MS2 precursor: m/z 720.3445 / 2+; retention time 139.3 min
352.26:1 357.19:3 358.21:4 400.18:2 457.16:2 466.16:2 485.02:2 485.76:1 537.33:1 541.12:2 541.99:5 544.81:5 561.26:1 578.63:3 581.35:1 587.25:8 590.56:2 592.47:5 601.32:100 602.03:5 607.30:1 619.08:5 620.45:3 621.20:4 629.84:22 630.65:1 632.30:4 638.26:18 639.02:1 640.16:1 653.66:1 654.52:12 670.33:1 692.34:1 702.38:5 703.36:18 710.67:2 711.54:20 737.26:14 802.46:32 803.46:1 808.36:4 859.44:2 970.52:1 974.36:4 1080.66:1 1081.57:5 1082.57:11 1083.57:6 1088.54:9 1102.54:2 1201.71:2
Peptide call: (+229.16)-DTDAAVGDNIGY - firm
PTMs: a TMT 6/10/11-plex tag on the N-terminus | Monoisotopic mass: 1438.6779 Da | Precursor error: -2.4 ppm | Explained intensity: 35% | Bond coverage: 6 of 11 | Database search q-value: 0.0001 | Protein's organism: Rattus norvegicus | Precursor neutral mass: 1438.674 Da | Residues whose order the peaks leave open: D1-A4, I10-Y12
What each peak is:
  802.46 b6
  711.54 precursor-H2O²⁺
  703.36 b5
  638.26 y6
  737.26 y7
  1088.54 b9
  632.30 b4
  621.20 y6-NH3
  974.36 b8
  808.36 y8
  859.44 b7
  803.46 b6 13C

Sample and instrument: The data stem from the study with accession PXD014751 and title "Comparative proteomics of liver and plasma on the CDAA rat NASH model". The sample comes from Rattus norvegicus. The protein sample was treated with trypsin for digestion. These are CID spectra acquired on Orbitrap Fusion Lumos. Expect fragment mass errors of up to 0.5 m/z.